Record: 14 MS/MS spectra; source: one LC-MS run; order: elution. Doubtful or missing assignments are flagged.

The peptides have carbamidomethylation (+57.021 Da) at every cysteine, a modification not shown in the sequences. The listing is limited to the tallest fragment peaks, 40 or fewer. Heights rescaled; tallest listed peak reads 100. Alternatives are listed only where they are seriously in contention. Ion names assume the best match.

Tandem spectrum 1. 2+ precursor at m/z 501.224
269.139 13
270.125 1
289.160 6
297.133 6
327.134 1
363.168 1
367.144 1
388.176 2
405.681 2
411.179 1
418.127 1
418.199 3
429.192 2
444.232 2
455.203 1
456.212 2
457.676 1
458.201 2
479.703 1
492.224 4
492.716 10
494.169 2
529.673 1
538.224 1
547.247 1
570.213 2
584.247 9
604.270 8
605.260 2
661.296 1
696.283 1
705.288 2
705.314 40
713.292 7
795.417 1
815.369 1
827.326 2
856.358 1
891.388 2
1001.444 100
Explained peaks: none
Proposed sequence: unidentified
Precursor neutral mass: 1000.433 Da

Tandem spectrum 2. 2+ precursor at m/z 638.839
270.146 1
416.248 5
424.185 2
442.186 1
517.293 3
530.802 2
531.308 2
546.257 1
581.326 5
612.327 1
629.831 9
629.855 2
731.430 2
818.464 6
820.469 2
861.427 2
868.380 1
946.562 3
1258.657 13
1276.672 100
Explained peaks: y4 (416.248), y5 (517.293), y7 (731.430), y8 (818.464), y9 (946.562), y10++ (530.802), y11++ (581.326), b5 (546.257), b8 (861.427), b4-NH3 (442.186), prec-H2O++ (629.831), prec (1276.672), internal-PTA (270.146), y10++ isotope (531.308)
Proposed sequence: DTNKSTLTPTAK, 99%
Calculated monoisotopic mass: 1275.6670 Da
Bonds covered: 7 of 11
Precursor neutral mass: 1275.663 Da

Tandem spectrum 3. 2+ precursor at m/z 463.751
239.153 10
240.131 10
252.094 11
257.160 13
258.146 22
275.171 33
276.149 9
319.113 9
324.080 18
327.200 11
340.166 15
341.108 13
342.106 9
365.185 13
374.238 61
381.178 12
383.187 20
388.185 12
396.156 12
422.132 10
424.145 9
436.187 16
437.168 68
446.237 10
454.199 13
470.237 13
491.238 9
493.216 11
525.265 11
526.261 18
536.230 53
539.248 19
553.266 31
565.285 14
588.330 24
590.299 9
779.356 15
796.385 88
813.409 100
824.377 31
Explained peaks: y2 (275.171), y3 (374.238), y5 (588.330), y7 (813.409), b4 (454.199), b5 (553.266), y2-H2O (257.160), y2-NH3 (258.146), y7-NH3 (796.385), b4-H2O (436.187), b4-NH3 (437.168), b5-NH3 (536.230), a5 (525.265), internal-VVQ (327.200), internal-D(-18.01)QD (341.108)
Proposed sequence: LD(-18.01)QDVVQK, 80% / LDQD(-18.01)VVQK, 5%
The peaks do not settle the modification site.
Precursor neutral mass: 925.487 Da

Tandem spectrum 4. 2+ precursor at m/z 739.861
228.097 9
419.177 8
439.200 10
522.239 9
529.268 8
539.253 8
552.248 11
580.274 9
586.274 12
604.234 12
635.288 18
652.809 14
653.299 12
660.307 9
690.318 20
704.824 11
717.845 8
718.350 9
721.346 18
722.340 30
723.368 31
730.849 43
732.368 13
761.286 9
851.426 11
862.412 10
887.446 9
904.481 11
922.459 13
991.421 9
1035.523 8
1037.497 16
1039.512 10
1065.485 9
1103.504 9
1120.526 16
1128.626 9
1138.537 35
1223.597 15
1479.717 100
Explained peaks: y6 (723.368), y7 (851.426), y8 (922.459), y9 (1037.497), y10 (1138.537), y13++ (690.318), y10-H2O (1120.526), y12-H2O++ (652.809), y12-NH3++ (653.299), b6-H2O (539.253), prec-H2O++ (730.849)
Proposed sequence: VGTT(-18.01)TDAQGNYEIK, 15% / VGT(-18.01)TTDAQGNYEIK, 15% / VGTTT(-18.01)DAQGNYEIK, 10%
The peaks do not settle the modification site.
Precursor neutral mass: 1477.707 Da

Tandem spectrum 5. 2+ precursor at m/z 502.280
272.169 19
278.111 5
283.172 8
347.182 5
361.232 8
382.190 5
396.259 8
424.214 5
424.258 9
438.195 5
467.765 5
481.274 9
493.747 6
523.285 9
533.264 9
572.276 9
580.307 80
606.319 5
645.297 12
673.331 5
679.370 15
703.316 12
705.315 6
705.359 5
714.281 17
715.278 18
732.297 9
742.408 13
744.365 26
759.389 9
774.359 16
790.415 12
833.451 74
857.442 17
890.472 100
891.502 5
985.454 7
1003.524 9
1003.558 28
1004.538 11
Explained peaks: y4 (523.285), y5 (580.307), y6 (679.370), y8 (833.451), y9 (890.472), b5 (424.258), b6 (481.274), b9 (857.442), a5 (396.259), prec (1003.558), internal-YN (278.111)
Proposed sequence: LGAT(-18.01)VGYNVK, 85%
Calculated monoisotopic mass: 1002.5498 Da
Bonds covered: 6 of 9
Precursor neutral mass: 1002.545 Da

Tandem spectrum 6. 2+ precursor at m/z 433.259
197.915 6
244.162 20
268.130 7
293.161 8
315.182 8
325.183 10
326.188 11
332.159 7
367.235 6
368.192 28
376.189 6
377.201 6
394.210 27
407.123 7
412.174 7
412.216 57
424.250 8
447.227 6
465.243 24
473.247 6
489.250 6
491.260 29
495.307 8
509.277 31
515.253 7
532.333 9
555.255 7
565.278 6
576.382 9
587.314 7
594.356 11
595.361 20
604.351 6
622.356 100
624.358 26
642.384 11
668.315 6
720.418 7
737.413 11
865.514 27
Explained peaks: y2 (244.162), y6 (624.358), b3 (325.183), b4 (412.216), b5 (509.277), b6 (622.356), y7-NH3 (720.418), b4-H2O (394.210), b5-H2O (491.260), b6-H2O (604.351), a6 (594.356), prec-H2O++ (424.250)
Proposed sequence: QLT(-18.01)SPLPK, 45% / QLTS(-18.01)PLPK, 20%
The peaks do not settle the modification site.
Precursor neutral mass: 864.503 Da

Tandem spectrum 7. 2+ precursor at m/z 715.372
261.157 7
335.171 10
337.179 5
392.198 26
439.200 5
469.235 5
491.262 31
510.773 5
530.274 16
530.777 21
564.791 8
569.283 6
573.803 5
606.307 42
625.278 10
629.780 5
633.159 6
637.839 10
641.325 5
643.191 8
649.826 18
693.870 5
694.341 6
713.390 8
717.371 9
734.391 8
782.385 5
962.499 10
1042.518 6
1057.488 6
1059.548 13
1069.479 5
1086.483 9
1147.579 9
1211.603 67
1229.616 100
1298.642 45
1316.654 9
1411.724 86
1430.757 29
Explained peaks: y2 (261.157), y3 (392.198), y4 (491.262), y8 (962.499), y9 (1059.548), y9++ (530.274), y10++ (564.791), y11 (1229.616), y12 (1316.654), b6 (569.283), y9-NH3 (1042.518), y11-H2O (1211.603), y11-H2O++ (606.307), y12-H2O (1298.642), y12-H2O++ (649.826), y9++ isotope (530.777)
Proposed sequence: ISTS(-18.01)PTQEIVMNK, 50% / IST(-18.01)SPTQEIVMNK, 35%
The peaks do not settle the modification site.
Precursor neutral mass: 1428.729 Da

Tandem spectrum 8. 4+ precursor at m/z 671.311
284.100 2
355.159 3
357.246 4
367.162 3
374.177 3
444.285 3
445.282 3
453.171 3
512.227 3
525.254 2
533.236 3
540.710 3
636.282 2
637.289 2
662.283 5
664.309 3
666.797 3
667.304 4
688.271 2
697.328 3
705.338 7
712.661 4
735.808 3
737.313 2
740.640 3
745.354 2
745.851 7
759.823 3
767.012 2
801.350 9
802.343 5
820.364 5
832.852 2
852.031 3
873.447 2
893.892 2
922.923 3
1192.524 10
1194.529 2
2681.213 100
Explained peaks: y3 (357.246), y4 (444.285), y7 (873.447), y12++ (745.354), b5 (662.283), b6++ (367.162), b7 (820.364), b10 (1192.524), y15-NH3++ (922.923), b7-H2O (802.343), b11-H2O++ (636.282), prec-NH3++++ (666.797), prec (2681.213), y12++ isotope (745.851)
Proposed sequence: RDEFNASKEDPNEEFEYHSPLK via the M+1 peak, 85%
Calculated monoisotopic mass: 2680.2041 Da
Bonds covered: 7 of 21
Precursor neutral mass: 2681.215 Da (M+1 peak)

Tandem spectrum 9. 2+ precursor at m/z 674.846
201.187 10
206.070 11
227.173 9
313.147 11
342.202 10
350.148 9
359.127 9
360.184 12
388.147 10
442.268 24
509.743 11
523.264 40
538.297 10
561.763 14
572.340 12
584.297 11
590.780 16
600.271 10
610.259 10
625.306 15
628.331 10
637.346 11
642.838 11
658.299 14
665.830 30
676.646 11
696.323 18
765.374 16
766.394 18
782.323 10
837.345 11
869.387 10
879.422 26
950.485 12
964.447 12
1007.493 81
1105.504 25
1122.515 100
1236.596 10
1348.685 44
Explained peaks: y4 (523.264), y7 (879.422), y8 (950.485), y9 (1007.493), y10 (1122.515), y10++ (561.763), b2 (227.173), b3 (342.202), b6 (584.297), y10-NH3 (1105.504), b7-NH3 (696.323), prec-H2O++ (665.830), prec (1348.685)
Proposed sequence: ILN(+0.98)GANELNAYR, 99%
Calculated monoisotopic mass: 1347.6783 Da
Bonds covered: 6 of 11
Precursor neutral mass: 1347.677 Da

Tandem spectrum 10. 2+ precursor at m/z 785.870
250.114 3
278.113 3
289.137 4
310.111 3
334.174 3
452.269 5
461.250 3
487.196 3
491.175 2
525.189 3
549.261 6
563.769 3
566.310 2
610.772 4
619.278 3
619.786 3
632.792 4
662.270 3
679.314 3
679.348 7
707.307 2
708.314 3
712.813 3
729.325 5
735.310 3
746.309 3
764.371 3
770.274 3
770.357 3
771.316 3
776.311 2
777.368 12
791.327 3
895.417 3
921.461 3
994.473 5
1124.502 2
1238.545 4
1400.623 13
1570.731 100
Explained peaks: y5 (679.348), y8 (994.473), y10++ (619.278), y11 (1400.623), y12++ (729.325), b3 (334.174), b7 (791.327), y10-NH3++ (610.772), prec (1570.731)
Proposed sequence: LGYNET(-18.01)MTNNYLR, 45% / LGYNETMT(-18.01)NNYLR, 40%
The peaks do not settle the modification site.
Precursor neutral mass: 1569.725 Da

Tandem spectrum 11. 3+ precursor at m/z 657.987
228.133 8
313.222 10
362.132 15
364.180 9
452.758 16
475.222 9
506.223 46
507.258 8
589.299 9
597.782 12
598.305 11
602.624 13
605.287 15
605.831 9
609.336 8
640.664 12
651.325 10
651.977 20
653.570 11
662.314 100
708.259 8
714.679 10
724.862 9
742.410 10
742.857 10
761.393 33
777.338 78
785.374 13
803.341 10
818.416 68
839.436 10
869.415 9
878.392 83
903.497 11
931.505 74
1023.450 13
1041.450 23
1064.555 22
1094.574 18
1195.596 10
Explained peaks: y4 (506.223), y5 (605.287), y6 (662.314), y7 (777.338), y8 (878.392), y9 (1041.450), b7 (761.393), b8 (818.416), b9 (931.505), b10 (1094.574), b11 (1195.596), b11++ (598.305), y9-H2O (1023.450), b11-H2O++ (589.299), b14-H2O++ (724.862), prec-H2O+++ (651.977)
Proposed sequence: AALRDYAGLYTDGVDESR, 90%
Calculated monoisotopic mass: 1970.9334 Da
Bonds covered: 8 of 17
Precursor neutral mass: 1970.939 Da

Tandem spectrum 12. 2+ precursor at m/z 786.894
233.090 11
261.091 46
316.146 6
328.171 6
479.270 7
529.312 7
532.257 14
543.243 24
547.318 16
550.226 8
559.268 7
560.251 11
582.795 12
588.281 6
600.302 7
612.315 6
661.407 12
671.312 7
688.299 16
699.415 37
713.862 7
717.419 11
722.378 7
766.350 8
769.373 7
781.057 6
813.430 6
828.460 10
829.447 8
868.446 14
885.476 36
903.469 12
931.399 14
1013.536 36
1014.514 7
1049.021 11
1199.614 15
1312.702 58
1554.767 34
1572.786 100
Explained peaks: y5 (529.312), y7 (699.415), y8 (828.460), y9 (885.476), y10 (1013.536), y11 (1199.614), y11++ (600.302), y12 (1312.702), y13++ (722.378), b2 (261.091), b4 (560.251), b5 (688.299), b8 (931.399), y9-NH3 (868.446), y13-NH3++ (713.862), a4 (532.257), prec (1572.786), internal-MIWQ (559.268)
Proposed sequence: EMIWQGEGLGTLT(-18.01)R, 25% / EMIWQGEGLGT(-18.01)LTR, 25% / EMIWQGEGIGT(-18.01)LTR, 25%
Precursor neutral mass: 1571.773 Da

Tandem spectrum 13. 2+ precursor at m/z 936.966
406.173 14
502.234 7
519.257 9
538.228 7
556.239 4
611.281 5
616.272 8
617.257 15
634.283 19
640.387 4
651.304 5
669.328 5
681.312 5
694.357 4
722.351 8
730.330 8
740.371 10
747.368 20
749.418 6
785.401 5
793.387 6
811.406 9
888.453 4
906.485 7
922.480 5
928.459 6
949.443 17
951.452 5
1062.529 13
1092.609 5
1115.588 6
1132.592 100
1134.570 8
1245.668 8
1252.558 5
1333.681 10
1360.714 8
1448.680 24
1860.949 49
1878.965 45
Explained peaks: y8 (949.443), y9 (1062.529), y12 (1333.681), b7 (740.371), b8 (811.406), y13-NH3++ (694.357), b7-H2O (722.351), b8-H2O (793.387), prec-NH3++ (928.459)
Proposed sequence: SSFFASIALTN(+0.98)QEGMLR, 40% / SSFFASIALTNQ(+0.98)EGMLR, 40%
The peaks do not settle the modification site.
Precursor neutral mass: 1871.917 Da

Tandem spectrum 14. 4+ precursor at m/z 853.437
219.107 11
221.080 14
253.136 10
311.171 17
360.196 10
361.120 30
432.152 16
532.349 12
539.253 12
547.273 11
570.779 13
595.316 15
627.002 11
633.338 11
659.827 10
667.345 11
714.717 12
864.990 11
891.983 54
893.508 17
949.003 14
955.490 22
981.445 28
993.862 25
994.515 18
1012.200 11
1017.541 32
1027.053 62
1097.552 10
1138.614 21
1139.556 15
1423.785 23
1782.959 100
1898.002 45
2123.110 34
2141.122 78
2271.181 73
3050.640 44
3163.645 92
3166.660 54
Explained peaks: y5 (532.349), y11 (1138.614), y14 (1423.785), y17 (1782.959), y17++ (891.983), y18++ (949.003), y20++ (1027.053), y22 (2271.181), y31 (3163.645), b3 (361.120), b4 (432.152), b11 (1139.556), y21-NH3 (2123.110), internal-VNP (311.171)
Proposed sequence: DMNAGSVHTLIMSGVNPVYTLADSASFVSGLKK via the M+1 peak, 90%
Calculated monoisotopic mass: 3408.7058 Da
Bonds covered: 10 of 32
Precursor neutral mass: 3409.719 Da (M+1 peak)

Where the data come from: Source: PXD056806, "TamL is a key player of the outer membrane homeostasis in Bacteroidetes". The sample is from Flavobacterium johnsoniae. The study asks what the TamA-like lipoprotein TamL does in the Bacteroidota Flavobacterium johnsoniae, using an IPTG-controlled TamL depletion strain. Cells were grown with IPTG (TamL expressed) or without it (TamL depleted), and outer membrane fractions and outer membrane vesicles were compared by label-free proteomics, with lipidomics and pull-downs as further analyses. Sample conditions: medium: CYE medium. The peptides come from proteins digested with trypsin. Recorded on timsTOF Pro.